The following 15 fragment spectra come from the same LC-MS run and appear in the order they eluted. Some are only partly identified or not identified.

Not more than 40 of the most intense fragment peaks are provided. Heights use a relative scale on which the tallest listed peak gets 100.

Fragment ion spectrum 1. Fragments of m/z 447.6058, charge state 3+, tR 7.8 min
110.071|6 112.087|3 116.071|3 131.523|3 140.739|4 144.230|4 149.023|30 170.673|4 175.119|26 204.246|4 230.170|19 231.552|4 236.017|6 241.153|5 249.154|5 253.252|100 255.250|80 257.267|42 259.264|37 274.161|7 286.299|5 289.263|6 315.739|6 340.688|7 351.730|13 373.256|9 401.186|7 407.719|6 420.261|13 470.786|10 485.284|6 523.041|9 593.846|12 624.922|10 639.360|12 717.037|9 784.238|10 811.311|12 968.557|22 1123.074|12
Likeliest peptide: [TMT6plex]-K[TMT6plex]DHEVVR
How sure: low
Assigned peaks: 175.119 is y1; 373.256 is y3; 639.360 is y5; 351.730 is b2++; 420.261 is b3++; 968.557 is b4; 110.071 is imm(H); 112.087 is imm(R-NH3); 230.170 is tag ion

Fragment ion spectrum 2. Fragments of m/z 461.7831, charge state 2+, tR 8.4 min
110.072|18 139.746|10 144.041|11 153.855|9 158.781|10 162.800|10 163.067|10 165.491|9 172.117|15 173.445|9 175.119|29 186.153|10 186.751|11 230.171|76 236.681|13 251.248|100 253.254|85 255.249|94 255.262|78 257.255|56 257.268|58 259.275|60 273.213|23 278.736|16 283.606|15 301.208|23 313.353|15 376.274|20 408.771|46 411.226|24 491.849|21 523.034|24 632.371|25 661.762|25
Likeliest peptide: no confident match

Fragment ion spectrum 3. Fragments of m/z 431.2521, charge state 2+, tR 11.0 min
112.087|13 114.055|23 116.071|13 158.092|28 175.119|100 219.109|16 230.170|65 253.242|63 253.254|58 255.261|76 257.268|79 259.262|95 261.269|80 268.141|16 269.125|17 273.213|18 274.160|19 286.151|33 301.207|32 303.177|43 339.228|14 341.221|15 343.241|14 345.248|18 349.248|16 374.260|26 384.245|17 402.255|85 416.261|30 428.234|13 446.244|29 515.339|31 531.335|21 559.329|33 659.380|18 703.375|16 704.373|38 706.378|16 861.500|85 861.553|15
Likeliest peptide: unknown

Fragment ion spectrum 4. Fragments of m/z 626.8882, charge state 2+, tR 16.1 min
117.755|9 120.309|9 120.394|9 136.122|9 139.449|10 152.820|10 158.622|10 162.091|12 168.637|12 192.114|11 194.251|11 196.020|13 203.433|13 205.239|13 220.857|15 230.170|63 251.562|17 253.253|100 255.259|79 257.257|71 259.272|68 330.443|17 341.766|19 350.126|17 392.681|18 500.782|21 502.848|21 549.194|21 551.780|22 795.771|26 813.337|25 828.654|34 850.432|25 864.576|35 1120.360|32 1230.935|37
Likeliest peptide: unknown

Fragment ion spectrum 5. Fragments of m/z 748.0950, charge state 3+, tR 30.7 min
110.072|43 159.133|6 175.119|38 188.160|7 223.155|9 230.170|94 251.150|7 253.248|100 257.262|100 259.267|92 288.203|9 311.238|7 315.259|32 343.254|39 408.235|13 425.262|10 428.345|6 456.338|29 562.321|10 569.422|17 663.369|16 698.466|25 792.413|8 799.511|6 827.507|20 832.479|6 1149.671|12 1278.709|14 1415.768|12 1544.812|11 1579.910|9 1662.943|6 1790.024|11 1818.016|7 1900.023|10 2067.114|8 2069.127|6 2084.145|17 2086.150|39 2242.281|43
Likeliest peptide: [TMT6plex]-IWNALHM[Oxidation]NGDSK[TMT6plex]LIR
How sure: very low
Assigned peaks: 175.119 is y1; 288.203 is y2; 1278.709 is y9; 1415.768 is y10; 1900.023 is y14; 343.254 is b1; 827.507 is b5; 315.259 is a1; 799.511 is a5; 110.072 is imm(H); 230.170 is tag ion

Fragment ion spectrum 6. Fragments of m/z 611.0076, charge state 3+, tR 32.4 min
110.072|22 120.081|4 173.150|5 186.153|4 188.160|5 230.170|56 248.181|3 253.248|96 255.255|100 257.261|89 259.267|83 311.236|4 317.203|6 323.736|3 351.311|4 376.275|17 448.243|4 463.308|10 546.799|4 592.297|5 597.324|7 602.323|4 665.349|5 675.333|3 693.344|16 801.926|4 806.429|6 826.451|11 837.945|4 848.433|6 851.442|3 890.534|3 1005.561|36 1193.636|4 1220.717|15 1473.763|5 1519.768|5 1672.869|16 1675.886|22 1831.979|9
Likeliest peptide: [TMT6plex]-SK[TMT6plex]SEDSEFSK[TMT6plex]
How sure: high
Molecular formula: C71[13C]12H134N15[15N]3O27
Calculated mass: 1829.9979 Da
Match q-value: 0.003
Assigned peaks: 376.275 is y1; 463.308 is y2; 826.451 is y5; 317.203 is b1; 890.534 is b4; 1005.561 is b5; 546.799 is b6++; 120.081 is imm(F); 230.170 is tag ion

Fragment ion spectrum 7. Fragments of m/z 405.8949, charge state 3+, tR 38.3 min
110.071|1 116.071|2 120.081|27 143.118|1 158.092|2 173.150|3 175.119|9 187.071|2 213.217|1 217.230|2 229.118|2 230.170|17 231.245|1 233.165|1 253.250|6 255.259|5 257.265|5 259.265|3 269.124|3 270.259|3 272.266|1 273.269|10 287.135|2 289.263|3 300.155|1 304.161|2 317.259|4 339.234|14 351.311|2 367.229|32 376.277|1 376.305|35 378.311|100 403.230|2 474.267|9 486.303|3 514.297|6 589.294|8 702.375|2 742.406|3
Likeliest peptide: [TMT6plex]-HFLDAVER
How sure: very high
Molecular formula: C52[13C]4H87N14[15N]O15
Calculated mass: 1214.6611 Da
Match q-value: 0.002
Assigned peaks: 175.119 is y1; 304.161 is y2; 403.230 is y3; 474.267 is y4; 589.294 is y5; 702.375 is y6; 367.229 is b1; 514.297 is b2; 742.406 is b4; 158.092 is y1-NH3; 287.135 is y2-NH3; 339.234 is a1; 486.303 is a2; 300.155 is internal-LDA; 110.071 is imm(H); 120.081 is imm(F); 230.170 is tag ion

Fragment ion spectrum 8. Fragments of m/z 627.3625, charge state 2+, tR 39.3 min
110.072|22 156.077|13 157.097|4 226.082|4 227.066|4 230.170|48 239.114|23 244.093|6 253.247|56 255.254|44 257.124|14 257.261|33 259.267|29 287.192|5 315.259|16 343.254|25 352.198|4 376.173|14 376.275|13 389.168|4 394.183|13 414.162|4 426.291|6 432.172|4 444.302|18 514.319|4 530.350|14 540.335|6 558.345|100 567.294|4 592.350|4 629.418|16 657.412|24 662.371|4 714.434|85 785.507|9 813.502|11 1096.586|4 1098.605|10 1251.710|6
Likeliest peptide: [TMT6plex]-GVFESEK[TMT6plex]
How sure: very low
Assigned peaks: 376.275 is y1; 592.350 is y3; 287.192 is b1; 662.371 is b4; 352.198 is y4-H2O++; 230.170 is tag ion

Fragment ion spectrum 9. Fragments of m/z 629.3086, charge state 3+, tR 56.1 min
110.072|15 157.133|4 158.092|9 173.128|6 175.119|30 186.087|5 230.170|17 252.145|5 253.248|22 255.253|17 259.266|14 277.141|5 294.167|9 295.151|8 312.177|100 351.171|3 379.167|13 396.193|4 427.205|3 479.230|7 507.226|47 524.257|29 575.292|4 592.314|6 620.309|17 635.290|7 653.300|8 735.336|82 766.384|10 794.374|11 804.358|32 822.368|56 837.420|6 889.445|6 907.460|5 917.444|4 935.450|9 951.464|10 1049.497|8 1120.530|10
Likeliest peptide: [TMT6plex]-YGTQSVSNEAIGQM[Oxidation]R
How sure: very low
Assigned peaks: 175.119 is y1; 507.226 is y4; 620.309 is y5; 1120.530 is y10; 766.384 is b5; 158.092 is y1-NH3; 935.450 is b7-NH3; 1049.497 is b8-NH3

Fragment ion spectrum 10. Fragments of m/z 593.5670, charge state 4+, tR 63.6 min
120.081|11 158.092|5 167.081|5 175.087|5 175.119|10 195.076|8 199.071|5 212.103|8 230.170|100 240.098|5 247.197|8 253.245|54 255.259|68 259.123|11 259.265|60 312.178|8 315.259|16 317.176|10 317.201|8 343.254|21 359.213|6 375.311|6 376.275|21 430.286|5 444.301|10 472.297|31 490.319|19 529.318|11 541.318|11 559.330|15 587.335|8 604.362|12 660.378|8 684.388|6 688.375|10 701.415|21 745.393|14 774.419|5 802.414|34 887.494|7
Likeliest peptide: unknown

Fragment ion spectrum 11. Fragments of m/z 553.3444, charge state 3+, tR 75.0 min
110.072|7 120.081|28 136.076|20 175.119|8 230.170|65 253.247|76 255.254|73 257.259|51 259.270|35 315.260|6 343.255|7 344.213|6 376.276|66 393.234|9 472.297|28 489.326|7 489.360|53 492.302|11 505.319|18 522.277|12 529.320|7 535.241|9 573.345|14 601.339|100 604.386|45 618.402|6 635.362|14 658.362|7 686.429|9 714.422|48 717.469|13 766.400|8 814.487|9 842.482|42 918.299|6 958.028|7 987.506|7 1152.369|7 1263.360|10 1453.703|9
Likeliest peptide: [TMT6plex]-LEELQVLDIK[TMT6plex]
How sure: very high
Molecular formula: C70[13C]8H134N14[15N]2O22
Calculated mass: 1657.0068 Da
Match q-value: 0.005
Assigned peaks: 376.276 is y1; 489.360 is y2; 604.386 is y3; 717.469 is y4; 343.255 is b1; 472.297 is b2; 601.339 is b3; 714.422 is b4; 842.482 is b5; 315.260 is a1; 573.345 is a3; 686.429 is a4; 814.487 is a5; 230.170 is tag ion

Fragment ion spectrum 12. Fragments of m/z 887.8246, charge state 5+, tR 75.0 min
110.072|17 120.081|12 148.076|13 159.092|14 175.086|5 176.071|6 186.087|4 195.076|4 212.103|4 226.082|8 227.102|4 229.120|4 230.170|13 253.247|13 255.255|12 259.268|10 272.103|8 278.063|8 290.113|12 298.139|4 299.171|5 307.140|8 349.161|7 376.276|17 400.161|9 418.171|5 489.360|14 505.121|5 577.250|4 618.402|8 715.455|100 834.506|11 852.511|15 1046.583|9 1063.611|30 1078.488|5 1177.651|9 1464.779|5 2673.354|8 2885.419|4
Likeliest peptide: no confident match

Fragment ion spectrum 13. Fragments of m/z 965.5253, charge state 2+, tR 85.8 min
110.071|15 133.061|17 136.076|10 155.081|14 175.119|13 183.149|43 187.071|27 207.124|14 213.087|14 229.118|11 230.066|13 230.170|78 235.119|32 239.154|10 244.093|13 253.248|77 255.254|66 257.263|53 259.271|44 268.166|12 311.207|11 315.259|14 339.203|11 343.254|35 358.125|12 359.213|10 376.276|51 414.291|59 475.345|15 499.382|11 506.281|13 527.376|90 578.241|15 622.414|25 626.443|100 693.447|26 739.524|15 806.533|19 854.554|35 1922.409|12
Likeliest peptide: not identified

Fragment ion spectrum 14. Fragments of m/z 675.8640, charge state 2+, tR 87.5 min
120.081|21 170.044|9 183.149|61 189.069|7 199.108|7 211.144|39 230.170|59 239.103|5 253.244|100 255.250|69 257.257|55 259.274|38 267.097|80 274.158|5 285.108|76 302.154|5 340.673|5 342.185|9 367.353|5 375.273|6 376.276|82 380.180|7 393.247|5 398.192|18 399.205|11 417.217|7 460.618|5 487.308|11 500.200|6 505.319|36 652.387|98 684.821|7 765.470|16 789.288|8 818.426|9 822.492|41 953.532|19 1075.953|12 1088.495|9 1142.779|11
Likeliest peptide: unassigned

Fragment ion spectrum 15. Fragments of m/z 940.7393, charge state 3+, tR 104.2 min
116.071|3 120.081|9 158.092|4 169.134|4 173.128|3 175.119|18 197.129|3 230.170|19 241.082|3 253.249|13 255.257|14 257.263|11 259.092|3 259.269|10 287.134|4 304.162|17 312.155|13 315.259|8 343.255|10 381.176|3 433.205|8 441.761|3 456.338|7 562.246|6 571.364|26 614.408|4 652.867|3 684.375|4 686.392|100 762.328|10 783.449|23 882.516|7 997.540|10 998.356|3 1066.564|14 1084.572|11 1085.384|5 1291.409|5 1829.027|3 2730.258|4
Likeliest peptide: unassigned

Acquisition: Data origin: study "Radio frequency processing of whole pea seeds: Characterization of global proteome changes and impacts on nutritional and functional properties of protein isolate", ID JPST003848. In terms of species, the sample is from Lathyrus oleraceus subsp. oleraceus. Yellow pea seeds were treated with radio frequency processing and the protein isolate was analysed by TMT-labelled global proteomics. Runs are fractions of two TMT plexes; the mixed conditions are labelled within each run. The protease used was trypsin. Run on Q Exactive.